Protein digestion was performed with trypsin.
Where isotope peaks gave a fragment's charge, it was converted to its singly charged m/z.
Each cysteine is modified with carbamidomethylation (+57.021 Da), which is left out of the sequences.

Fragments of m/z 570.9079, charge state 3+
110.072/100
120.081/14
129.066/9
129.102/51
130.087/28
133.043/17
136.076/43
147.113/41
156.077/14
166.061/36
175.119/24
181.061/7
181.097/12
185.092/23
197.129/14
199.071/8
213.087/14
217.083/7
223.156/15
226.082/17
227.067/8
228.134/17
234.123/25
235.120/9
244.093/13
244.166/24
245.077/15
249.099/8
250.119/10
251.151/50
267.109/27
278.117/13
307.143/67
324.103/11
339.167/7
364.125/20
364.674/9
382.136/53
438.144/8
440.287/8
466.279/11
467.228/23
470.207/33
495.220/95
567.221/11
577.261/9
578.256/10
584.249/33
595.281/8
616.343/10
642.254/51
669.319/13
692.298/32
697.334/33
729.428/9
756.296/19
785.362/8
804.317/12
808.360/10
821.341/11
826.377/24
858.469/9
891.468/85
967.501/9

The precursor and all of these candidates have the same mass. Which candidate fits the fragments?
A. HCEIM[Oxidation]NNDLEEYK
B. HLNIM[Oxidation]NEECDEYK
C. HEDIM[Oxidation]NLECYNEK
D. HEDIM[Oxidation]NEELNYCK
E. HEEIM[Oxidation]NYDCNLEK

Best fit: D

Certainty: near certain, 99%
Fragment ions:
* 110.072 = Imm-H
* 129.102 = y(1)-18
* 130.087 = y(1)-17
* 133.043 = Imm-C(cam)
* 136.076 = Imm-Y
* 147.113 = y(1)
* 217.083 = internal ED-28
* 226.082 = internal NE-18
* 227.067 = internal ED-18
* 228.134 = internal LN
* 244.093 = internal NE
* 245.077 = internal ED
* 249.099 = b(2)-18
* 267.109 = b(2)
* 307.143 = y(2)
* 324.103 = internal YC
* 364.125 = b(3)-18
* 382.136 = b(3)
* 438.144 = internal NYC
* 467.228 = a(4)
* 470.207 = y(3)
* 495.220 = b(4)
* 567.221 = y(4)-17
* 578.256 = b(5)-64
* 584.249 = y(4)
* 642.254 = b(5)
* 692.298 = b(6)-64
* 697.334 = y(5)
* 756.296 = b(6)
* 808.360 = y(6)-18
* 821.341 = b(7)-64
* 826.377 = y(6)